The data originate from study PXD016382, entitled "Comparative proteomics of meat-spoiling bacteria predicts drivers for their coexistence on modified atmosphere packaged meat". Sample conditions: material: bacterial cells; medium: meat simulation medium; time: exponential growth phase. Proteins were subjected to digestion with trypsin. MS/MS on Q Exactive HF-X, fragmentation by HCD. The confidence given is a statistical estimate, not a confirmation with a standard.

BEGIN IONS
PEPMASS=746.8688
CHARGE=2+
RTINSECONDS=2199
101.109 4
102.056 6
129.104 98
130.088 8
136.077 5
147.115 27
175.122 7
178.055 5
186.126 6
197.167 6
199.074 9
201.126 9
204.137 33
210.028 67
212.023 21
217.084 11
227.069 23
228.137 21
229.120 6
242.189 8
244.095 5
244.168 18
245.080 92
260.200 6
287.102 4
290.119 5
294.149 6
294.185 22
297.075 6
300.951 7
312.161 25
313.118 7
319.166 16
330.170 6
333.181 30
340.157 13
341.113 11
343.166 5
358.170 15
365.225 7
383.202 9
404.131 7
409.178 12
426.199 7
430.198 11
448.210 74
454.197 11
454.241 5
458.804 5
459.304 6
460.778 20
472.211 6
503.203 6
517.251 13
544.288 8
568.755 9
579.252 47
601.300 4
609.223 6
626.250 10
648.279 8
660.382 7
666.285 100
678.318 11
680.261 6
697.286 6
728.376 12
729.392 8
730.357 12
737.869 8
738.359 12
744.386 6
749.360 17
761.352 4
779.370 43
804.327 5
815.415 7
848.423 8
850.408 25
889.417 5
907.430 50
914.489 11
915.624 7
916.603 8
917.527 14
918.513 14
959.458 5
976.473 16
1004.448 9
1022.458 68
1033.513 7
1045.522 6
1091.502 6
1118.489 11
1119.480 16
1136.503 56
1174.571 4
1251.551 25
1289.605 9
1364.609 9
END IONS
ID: KIC[+57.0215]DQVAVMEDGK, probability 99%
Calculated monoisotopic mass: 1491.7062 Da; Precursor error: +11.3 ppm; Explained intensity: 30%; Bond coverage: 10 of 12; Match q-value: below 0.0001; Protein's organism: Carnobacterium divergens; Precursor neutral mass: 1491.723 Da; Stretches of unproven order: K1-I2, C3-D4
Peaks accounted for:
| m/z | ion |
|---|---|
| 101.11 | a1 |
| 102.06 | imm E |
| 129.10 | y1-H2O |
| 130.09 | y1-NH3 |
| 147.12 | y1 |
| 186.13 | y2-H2O |
| 204.14 | y2 |
| 242.19 | b2 |
| 319.17 | y3 |
| 343.17 | int DQV |
| 404.13 | int C[+57.0215]DQ |
| 430.20 | y4-H2O |
| 448.21 | y4 |
| 517.25 | b4 |
| 579.25 | y5 |
| 678.32 | y6 |
| 737.87 | precursor-H2O++ |
| 738.36 | precursor-NH3++ |
| 744.39 | b6 |
| 749.36 | y7 |
| 815.42 | b7 |
| 848.42 | y8 |
| 914.49 | b8 |
| 959.46 | y9-NH3 |
| 1045.52 | b9 |
| 1174.57 | b10 |
| 1251.55 | y11 |
| 1289.61 | b11 |